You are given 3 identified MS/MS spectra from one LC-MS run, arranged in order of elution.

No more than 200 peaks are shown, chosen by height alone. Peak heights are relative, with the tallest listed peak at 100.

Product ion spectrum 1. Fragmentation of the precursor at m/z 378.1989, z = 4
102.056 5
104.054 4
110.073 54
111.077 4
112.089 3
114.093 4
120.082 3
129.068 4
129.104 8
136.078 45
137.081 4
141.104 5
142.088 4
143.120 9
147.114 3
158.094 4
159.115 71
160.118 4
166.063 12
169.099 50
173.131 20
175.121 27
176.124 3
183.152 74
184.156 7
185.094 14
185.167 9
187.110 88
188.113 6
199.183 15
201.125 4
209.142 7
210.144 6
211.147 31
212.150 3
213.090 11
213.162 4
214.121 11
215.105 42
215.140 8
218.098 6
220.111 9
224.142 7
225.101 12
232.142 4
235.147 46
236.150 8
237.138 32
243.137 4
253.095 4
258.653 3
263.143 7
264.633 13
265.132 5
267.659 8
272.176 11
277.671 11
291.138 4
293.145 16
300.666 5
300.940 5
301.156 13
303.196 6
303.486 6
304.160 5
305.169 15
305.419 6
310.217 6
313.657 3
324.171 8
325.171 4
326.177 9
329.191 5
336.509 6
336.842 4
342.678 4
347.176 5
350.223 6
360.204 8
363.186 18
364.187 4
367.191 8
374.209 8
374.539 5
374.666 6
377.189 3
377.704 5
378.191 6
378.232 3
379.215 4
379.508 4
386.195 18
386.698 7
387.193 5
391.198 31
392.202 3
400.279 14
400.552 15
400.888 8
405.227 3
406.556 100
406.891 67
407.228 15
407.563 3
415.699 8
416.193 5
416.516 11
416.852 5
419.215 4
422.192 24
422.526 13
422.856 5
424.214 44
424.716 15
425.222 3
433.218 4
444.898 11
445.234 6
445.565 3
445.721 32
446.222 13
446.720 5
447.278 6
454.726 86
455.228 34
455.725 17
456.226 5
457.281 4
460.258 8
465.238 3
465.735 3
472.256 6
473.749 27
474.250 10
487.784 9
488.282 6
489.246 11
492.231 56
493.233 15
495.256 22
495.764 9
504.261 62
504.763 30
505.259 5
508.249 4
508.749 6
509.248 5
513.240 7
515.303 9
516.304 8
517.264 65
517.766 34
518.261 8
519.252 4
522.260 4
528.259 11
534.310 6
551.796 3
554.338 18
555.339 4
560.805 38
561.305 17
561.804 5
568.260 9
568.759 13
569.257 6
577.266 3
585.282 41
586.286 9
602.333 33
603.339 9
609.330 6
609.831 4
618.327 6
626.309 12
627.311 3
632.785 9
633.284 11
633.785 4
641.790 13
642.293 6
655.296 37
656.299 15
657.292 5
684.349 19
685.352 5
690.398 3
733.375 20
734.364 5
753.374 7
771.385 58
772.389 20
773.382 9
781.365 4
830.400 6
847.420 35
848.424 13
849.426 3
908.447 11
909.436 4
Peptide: IEKMVHSVGHSER picked at isotope +1
Match probability: 90%
Formula: C63H105N21O20S; Theoretical neutral mass: 1507.7565 Da; Share of listed intensity explained: 26%; Cleavages seen: 9 of 12; Neutral mass: 1508.766 Da (M+1 peak)
Peak annotations: {"175.121": "y1", "391.198": "y3", "528.259": "y4", "264.633": "y4 2+", "585.282": "y5", "293.145": "y5 2+", "684.349": "y6", "342.678": "y6 2+", "771.385": "y7", "386.195": "y7 2+", "908.447": "y8", "454.726": "y8 2+", "303.486": "y8 3+", "504.261": "y9 2+", "336.509": "y9 3+", "243.137": "b2", "158.094": "y1-NH3", "568.260": "y5-NH3", "753.374": "y7-H2O", "445.721": "y8-H2O 2+", "495.256": "y9-H2O 2+", "215.140": "a2", "324.171": "int. VHS", "102.056": "imm(E)", "104.054": "imm(M)", "110.073": "imm(H)", "112.089": "imm(R-NH3)", "111.077": "imm(H) isotope", "176.124": "y1 isotope", "265.132": "y4 2+ isotope", "336.842": "y9 3+ isotope", "386.698": "y7 2+ isotope", "392.202": "y3 isotope", "446.222": "y8-H2O 2+ isotope", "446.720": "y8-H2O 2+ 2nd isotope", "455.228": "y8 2+ isotope", "455.725": "y8 2+ 2nd isotope", "456.226": "y8 2+ 3rd isotope", "504.763": "y9 2+ isotope", "586.286": "y5 isotope", "685.352": "y6 isotope", "772.389": "y7 isotope"}

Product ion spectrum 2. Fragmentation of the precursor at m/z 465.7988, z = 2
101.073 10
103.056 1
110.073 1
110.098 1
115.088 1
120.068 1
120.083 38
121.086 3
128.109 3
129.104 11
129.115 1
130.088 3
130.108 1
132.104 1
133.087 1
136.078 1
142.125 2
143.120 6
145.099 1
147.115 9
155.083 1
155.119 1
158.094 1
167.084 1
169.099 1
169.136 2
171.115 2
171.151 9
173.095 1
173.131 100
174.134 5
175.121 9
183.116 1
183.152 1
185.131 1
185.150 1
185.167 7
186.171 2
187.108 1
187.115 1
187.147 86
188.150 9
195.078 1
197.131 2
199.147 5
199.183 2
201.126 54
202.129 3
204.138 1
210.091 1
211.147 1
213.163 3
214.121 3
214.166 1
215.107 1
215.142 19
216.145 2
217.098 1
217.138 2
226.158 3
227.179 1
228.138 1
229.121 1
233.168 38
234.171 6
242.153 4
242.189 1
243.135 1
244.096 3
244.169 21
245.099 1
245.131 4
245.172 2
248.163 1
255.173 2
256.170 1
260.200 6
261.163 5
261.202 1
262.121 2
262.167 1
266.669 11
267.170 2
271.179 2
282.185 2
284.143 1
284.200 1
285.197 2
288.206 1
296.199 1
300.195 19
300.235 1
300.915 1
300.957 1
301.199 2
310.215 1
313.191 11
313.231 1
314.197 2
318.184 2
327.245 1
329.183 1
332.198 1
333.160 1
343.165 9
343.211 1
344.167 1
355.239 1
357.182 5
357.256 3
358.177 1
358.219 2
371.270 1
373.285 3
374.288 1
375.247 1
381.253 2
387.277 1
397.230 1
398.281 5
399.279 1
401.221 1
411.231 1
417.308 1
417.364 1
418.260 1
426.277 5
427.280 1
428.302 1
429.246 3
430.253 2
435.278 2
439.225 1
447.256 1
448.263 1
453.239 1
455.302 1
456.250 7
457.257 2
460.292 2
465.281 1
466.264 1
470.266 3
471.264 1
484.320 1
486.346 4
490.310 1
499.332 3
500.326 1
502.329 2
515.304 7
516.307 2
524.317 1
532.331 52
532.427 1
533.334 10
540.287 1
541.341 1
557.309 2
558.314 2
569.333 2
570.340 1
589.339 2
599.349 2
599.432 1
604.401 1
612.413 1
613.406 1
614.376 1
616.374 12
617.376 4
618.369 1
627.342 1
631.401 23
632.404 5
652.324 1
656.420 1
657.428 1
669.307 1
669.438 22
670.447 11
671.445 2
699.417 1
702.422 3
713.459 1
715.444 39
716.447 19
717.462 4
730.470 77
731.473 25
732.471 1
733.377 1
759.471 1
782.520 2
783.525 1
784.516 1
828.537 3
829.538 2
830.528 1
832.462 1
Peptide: TVVVPFIR
Match probability: 99%
Formula: C45H75N11O10; Theoretical neutral mass: 929.5698 Da; Precursor mass error: +14.2 ppm; Share of listed intensity explained: 51%; Cleavages seen: 6 of 7; Neutral mass: 929.583 Da
Peak annotations: {"175.121": "y1", "288.206": "y2", "435.278": "y3", "532.331": "y4", "266.669": "y4 2+", "631.401": "y5", "730.470": "y6", "201.126": "b2", "300.195": "b3", "158.094": "y1-NH3", "271.179": "y2-NH3", "515.304": "y4-NH3", "614.376": "y5-NH3", "183.116": "b2-H2O", "282.185": "b3-H2O", "381.253": "b4-H2O", "173.131": "a2", "169.136": "int. VP-CO", "171.151": "int. VV-CO", "197.131": "int. VP", "199.147": "int. VV", "217.138": "int. PF-CO", "233.168": "int. FI-CO", "245.131": "int. PF", "261.163": "int. FI", "296.199": "int. VVP", "358.219": "int. PFI", "120.083": "imm(F)", "129.115": "imm(R)", "121.086": "imm(F) isotope", "174.134": "a2 isotope", "202.129": "b2 isotope", "234.171": "int. FI-CO isotope", "262.167": "int. FI isotope", "267.170": "y4 2+ isotope", "516.307": "y4-NH3 isotope", "533.334": "y4 isotope", "632.404": "y5 isotope", "731.473": "y6 isotope", "732.471": "y6 2nd isotope"}

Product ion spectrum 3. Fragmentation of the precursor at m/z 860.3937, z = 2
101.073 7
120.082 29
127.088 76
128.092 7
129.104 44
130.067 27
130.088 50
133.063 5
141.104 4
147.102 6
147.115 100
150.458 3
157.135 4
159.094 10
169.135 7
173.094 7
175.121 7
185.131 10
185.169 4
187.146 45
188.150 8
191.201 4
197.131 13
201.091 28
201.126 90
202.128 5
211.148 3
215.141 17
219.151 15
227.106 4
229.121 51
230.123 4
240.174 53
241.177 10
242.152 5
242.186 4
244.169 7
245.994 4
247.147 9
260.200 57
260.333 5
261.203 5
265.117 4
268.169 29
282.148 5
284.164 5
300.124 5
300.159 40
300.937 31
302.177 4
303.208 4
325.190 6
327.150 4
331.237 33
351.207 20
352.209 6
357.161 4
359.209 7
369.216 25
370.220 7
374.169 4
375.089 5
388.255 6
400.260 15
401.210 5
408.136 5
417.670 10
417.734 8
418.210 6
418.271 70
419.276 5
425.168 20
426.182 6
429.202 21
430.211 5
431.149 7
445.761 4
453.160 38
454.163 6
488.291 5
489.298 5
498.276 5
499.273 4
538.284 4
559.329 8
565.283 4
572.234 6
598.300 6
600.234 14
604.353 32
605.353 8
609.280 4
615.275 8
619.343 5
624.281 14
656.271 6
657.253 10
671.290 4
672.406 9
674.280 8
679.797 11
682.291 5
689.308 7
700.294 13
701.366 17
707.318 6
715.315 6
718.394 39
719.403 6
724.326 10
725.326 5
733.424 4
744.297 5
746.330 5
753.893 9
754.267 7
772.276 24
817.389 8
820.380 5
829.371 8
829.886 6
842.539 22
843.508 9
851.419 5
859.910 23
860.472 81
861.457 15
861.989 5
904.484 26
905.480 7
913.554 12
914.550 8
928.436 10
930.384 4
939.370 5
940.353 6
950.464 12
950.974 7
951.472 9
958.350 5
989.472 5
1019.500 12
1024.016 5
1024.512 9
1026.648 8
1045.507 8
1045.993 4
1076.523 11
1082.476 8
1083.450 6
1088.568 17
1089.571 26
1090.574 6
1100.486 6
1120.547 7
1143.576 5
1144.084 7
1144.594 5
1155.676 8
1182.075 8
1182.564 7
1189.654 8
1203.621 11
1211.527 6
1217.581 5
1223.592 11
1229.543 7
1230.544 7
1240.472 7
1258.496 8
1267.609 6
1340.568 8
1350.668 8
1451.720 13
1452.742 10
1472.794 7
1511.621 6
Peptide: DIAEFTDWNWSALK, carrying an aluminium ion in place of three protons (+23.958 Da) at an undetermined site
Match probability: 90%
Neutral mass: 1718.773 Da
Peak annotations: {"147.115": "y1", "260.200": "y2", "331.237": "y3", "418.271": "y4", "604.353": "y5", "718.394": "y6", "904.484": "y7", "1019.500": "y8", "1120.547": "y9", "1267.609": "y10", "746.330": "y12 2+", "229.121": "b2", "300.159": "b3", "453.160": "b4", "600.234": "b5", "129.104": "y1-H2O", "130.088": "y1-NH3", "400.260": "y4-H2O", "701.366": "y6-NH3", "282.148": "b3-H2O", "201.126": "a2", "425.168": "a4", "572.234": "a5", "157.135": "int. IA-CO", "185.131": "int. IA", "120.082": "imm(F)", "159.094": "imm(W)", "202.128": "a2 isotope", "230.123": "b2 isotope", "261.203": "y2 isotope", "419.276": "y4 isotope", "454.163": "b4 isotope", "605.353": "y5 isotope", "719.403": "y6 isotope", "905.480": "y7 isotope"}

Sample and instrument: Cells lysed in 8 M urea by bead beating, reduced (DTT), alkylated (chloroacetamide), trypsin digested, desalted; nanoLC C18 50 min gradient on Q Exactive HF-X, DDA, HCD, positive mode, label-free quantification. Experimental condition: material: bacterial cells; medium: meat simulation medium; time: exponential growth phase. Digest: trypsin. Data were collected with HCD fragmentation on Q Exactive HF-X.